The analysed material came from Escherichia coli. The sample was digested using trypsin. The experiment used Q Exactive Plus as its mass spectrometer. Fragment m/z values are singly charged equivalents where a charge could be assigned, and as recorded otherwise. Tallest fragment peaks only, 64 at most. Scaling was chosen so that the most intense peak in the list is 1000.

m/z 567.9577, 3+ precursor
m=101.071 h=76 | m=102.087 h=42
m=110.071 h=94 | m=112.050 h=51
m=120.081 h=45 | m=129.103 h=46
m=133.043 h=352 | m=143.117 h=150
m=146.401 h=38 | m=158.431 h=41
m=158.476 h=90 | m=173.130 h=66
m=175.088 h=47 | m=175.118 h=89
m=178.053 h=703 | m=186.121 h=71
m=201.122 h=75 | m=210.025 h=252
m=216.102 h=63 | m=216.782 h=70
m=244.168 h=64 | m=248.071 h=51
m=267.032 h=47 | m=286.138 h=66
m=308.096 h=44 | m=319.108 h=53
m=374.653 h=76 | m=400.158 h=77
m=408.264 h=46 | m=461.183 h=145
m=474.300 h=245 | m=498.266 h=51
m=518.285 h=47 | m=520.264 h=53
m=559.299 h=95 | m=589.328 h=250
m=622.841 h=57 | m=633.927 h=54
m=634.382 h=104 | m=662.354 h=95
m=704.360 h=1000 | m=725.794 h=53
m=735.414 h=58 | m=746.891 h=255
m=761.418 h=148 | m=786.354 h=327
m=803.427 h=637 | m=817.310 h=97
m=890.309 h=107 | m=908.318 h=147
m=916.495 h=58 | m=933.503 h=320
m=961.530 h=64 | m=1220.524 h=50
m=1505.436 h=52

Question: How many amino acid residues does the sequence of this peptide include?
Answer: The peptide is 15 residues long.

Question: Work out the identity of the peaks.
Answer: {"y1 +R": 175.118, "y4 +SLV": 474.300, "y5 +D": 589.328, "y6 +D": 704.360, "y7 +V": 803.427, "y8 +L": 916.495, "b5": 498.266, "b7 +C(cam)Q": 786.354, "a2": 143.117, "immonium Q": 101.071, "immonium C(cam)": 133.043}

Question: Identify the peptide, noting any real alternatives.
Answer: LGAQQC(cam)QLVDDSLVR
Assignment confidence: secure

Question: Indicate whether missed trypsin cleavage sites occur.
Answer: No missed sites.

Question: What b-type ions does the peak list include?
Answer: b5 and b7.

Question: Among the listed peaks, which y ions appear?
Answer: y1, y4, y5, y6, y7 and y8.